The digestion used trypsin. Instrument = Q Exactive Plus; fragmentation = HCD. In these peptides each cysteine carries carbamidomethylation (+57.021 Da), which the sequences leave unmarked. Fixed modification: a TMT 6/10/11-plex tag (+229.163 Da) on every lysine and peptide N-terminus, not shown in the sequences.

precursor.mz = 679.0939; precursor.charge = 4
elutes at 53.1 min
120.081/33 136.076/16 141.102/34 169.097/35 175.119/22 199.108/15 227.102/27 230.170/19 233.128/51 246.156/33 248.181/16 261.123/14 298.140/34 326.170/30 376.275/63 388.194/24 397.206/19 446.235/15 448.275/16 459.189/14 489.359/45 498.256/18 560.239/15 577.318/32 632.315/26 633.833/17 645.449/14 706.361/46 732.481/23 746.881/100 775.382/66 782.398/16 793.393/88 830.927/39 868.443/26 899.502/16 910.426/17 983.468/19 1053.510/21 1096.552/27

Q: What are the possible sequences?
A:
  FAEESPYPAPEAVLDHVWAEAR | firm

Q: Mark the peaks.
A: immonium F = 120.08; immonium Y = 136.08; internal PA-28 = 141.10; internal PA = 169.10; y1 = 175.12; internal PE-28 = 199.11; internal PE = 227.10; intact tag = 230.17; internal PY-28 = 233.13; y2 = 246.16; internal PY = 261.12; internal APE = 298.14; internal PEAV = 397.21; y4 = 446.24; b2 = 448.28; y13^3 = 498.26; b3 = 577.32; y5 = 632.32; y11^2 = 633.83; b4 = 706.36; y13^2 = 746.88; b5-18 = 775.38; y14^2 = 782.40; b5 = 793.39; y15^2 = 830.93; y7 = 868.44; y8 = 983.47; b7 = 1053.51; y9 = 1096.55

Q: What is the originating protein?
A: Thiamine pyrophosphate-dependent dehydrogenase E1 component subunit alpha (E8L03_18790, A0ABX6NJI5), residues 303 to 324; number of other genes with the same peptide: 1.